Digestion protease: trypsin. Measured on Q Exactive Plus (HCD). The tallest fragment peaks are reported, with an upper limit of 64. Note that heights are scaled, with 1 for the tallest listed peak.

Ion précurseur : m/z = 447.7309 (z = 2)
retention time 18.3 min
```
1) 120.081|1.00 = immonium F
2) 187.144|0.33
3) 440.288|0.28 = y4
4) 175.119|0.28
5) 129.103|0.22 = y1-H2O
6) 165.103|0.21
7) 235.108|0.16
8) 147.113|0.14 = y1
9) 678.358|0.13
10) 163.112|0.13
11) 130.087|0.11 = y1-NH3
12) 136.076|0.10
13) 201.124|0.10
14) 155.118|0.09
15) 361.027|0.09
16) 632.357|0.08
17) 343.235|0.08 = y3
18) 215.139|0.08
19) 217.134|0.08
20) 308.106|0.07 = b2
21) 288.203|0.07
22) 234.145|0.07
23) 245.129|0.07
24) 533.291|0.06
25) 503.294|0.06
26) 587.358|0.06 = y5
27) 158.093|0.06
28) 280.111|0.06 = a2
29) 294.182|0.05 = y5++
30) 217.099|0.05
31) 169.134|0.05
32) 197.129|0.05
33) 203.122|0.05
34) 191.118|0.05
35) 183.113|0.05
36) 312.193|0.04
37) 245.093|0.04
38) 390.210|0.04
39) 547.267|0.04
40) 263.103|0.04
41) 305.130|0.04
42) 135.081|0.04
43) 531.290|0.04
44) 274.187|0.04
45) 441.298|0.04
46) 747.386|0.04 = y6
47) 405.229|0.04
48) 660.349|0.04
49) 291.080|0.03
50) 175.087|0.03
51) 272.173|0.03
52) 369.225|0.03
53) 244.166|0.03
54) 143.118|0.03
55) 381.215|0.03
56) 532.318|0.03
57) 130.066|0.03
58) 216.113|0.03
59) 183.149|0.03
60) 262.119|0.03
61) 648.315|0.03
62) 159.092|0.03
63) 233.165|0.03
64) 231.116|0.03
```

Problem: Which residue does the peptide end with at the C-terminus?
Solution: K (lysine).

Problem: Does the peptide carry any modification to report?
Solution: Yes. Modification list: carbamidomethylation on C2.

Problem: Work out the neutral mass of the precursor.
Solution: Mass (neutral) 893.447 Da, computed as (m/z − 1.00728) × 2.

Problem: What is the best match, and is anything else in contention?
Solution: FC(+57.02)FPPVK
Estimated confidence: very strong

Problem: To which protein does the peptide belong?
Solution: Bifunctional UDP-N-acetylglucosamine 2-epimerase/N-acetylmannosamine kinase (GNE, Q9Y223), residues 387 to 393.

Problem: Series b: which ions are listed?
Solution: b2.